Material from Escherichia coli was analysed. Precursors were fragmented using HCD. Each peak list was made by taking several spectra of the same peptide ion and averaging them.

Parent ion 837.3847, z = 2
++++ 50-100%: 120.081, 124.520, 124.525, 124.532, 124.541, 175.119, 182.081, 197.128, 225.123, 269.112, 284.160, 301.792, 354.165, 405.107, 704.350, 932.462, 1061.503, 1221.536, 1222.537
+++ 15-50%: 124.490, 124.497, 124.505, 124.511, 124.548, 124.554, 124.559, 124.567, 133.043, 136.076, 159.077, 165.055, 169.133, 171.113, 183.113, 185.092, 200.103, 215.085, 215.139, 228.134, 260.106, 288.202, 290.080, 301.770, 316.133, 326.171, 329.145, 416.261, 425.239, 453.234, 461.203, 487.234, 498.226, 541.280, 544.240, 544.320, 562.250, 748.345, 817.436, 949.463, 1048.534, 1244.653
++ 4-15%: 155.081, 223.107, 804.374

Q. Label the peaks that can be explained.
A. y1 +R 175.119 | y2 +I 288.202 | y3 +Q 416.261 | y4 +Q 544.320 | y5 +C[+57.0215] 704.350 | y6 +I 817.436 | y7 +D 932.462 | y8 +E 1061.503 | y9 +C[+57.0215] 1221.536 | b2 +Q[-17.0265]L 225.123 | b3 +E 354.165 | b4 +V 453.234 | a2 197.128 | a3 326.171 | a4 425.239 | internal C[+57.0215]ED 405.107 | C(cam) immonium 133.043 | y9 M+1 1222.537

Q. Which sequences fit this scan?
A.
1) Q[-17.0265]LEVC[+57.0215]EDIC[+57.0215]QQIR 99%

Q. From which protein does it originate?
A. Phospho-2-dehydro-3-deoxyheptonate aldolase, Trp-sensitive (aroH, P00887), residues 277 to 289.

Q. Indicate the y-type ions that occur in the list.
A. y1, y2, y3, y4, y5, y6, y7, y8 and y9.